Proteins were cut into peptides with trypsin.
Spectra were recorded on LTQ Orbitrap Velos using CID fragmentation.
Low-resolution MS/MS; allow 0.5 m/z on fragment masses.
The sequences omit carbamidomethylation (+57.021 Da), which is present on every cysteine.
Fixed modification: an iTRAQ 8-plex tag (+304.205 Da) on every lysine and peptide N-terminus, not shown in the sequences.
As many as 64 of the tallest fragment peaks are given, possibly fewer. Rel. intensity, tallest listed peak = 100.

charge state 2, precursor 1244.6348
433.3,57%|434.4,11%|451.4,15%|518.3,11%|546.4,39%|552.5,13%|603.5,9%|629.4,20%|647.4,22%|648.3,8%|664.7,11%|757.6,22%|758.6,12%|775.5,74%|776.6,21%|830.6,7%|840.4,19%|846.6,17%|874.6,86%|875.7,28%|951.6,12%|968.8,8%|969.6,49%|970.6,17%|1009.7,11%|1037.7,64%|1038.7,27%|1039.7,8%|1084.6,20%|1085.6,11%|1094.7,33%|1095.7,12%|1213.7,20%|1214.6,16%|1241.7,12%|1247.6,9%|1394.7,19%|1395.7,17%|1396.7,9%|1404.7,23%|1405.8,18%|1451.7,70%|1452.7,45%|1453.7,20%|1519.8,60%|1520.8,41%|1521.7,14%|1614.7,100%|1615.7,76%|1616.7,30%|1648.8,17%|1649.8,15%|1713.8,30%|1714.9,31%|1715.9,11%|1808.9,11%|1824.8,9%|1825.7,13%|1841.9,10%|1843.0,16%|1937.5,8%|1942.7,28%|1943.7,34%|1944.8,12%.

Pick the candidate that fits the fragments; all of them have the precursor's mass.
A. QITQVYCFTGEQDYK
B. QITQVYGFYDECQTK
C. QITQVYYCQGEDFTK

The peptide is QITQVYGFYDECQTK (B). The counts of b and y ions that match are 12 for A, 24 for B and 13 for C.

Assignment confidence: 99%
Marked peaks: 1614.7 (y10); 874.6 (b5); 1615.7 (y10 iso1); 775.5 (b4); 1451.7 (y9); 1037.7 (b6); 1519.8 (b10); 433.3 (b1); 969.6 (y5); 1452.7 (y9 iso1); 1520.8 (b10 iso1); 546.4 (b2); 1094.7 (b7); 1714.9 (y11 iso1); 1713.8 (y11); 875.7 (b5 iso1); 1038.7 (b6 iso1); 1404.7 (b9); 647.4 (b3); 757.6 (b4-H2O); 776.6 (b4 iso1); 1213.7 (a8); 629.4 (b3-H2O); 1084.6 (y6); 1394.7 (y8); 840.4 (y4); 1405.8 (b9 iso1); 846.6 (a5); 1395.7 (y8 iso1); 970.6 (y5 iso1); 1648.8 (b11); 451.4 (y1); 1649.8 (b11 iso1); 552.5 (y2); 1241.7 (b8); 758.6 (b4-H2O iso1); 1095.7 (b7 iso1); 434.4 (b1 iso1); 1085.6 (y6 iso1); 1808.9 (b12); 1009.7 (a6); 518.3 (a2); 1841.9 (y12); 1247.6 (y7); 1824.8 (y12-NH3); 648.3 (b3 iso1)